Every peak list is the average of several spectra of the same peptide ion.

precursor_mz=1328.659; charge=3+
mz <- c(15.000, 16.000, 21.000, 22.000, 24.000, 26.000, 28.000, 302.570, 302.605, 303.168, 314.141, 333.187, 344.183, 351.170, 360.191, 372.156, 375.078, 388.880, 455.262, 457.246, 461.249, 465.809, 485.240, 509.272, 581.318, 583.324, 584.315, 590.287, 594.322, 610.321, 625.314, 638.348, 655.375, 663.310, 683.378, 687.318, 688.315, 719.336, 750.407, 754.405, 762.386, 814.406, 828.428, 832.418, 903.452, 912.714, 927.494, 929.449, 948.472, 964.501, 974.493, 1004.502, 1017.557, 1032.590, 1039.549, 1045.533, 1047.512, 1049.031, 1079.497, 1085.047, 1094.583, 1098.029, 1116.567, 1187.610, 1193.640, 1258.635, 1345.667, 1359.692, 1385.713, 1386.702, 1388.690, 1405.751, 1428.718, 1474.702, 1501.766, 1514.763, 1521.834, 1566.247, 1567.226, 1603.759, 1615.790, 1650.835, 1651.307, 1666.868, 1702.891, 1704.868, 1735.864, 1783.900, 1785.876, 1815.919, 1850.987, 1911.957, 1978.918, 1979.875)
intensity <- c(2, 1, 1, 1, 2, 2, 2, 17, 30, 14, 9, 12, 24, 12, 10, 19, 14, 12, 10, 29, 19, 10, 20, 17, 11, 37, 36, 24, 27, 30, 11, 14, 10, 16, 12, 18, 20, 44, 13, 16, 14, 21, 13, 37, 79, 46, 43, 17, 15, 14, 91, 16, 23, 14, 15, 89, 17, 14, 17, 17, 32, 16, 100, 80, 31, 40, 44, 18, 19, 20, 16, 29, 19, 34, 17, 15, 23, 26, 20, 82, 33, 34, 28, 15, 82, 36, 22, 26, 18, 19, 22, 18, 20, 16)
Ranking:
1) GIDQVGLAVAEMDRVTQQN[Deamidated]AALVEESAAAAAALEEQASR	firm
PTMs: deamidation on N19; Theoretical neutral mass: 3982.9542 Da; Matched intensity: 47%; Bonds covered: 22 of 38; Protein match: Methyl-accepting chemotaxis protein I (tsr, P02942); Residues: 469-507; Organism: Escherichia coli
Interpreted peaks: y3 +ASR (333.187), y4 +Q (461.249), y5 +E (590.287), y6 +E (719.336), y7 +L (832.418), y8 +A (903.452), y9 +A (974.493), y10 +A (1045.533), y11 +A (1116.567), y12 +A (1187.610), y13 +A (1258.635), y14 +S (1345.667), y15 +E (1474.702), y16 +E (1603.759), y18 +LV (1815.919), y30++ (1566.247), y31++ +V (1615.790), y32++ +A (1651.307), y35++ +VGL (1785.876), b7 (683.378), b8 +A (754.405), b16++ (828.428), b17 +Q (1783.900), b18 +Q (1911.957), b21++ +N[Deamidated]AA (1085.047), y6-H2O++ (351.170), y7-H2O (814.406), a7 (655.375), internal QQN[Deamidated] (372.156), internal VTQQ (457.246)

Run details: organism=Escherichia coli. Fragmentation used: HCD.